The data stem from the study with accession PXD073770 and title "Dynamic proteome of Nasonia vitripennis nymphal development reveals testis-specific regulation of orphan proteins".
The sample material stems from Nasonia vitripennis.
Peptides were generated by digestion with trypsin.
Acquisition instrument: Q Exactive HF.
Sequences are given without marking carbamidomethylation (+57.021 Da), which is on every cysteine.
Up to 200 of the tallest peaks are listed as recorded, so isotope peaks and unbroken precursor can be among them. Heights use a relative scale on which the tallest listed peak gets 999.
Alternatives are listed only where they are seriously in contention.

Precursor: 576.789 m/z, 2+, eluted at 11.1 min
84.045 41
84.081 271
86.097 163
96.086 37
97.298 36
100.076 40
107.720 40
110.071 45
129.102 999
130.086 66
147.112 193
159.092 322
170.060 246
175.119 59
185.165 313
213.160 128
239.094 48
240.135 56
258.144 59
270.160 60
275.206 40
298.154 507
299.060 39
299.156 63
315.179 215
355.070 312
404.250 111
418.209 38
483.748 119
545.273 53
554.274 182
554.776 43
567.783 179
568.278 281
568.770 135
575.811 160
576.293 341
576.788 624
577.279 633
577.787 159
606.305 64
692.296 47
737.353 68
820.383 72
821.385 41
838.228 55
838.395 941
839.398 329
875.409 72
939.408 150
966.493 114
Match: WKTMSDKEK
ID confidence: 0.99
Modifications: none; Formula: C50H81N13O16S; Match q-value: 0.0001; Observed mass: 1151.563 Da
Peak assignments: y1 at 147.112 | y3 at 404.250 | y5 at 606.305 | y6 at 737.353 | y7 at 838.395 | y8 at 966.493 | y8(2+) at 483.748 | b2 at 315.179 | y1-18 at 129.102 | y1-17 at 130.086 | y2-18 at 258.144 | y7-18 at 820.383 | b2-17 at 298.154 | prec-18(2+) at 567.783 | prec-17(2+) at 568.278 | prec(2+) at 576.788 | immonium E-18 at 84.045 | immonium K-17 at 84.081 | immonium W at 159.092 | b2-17 iso1 at 299.156 | y7-18 iso1 at 821.385 | y7 iso1 at 839.398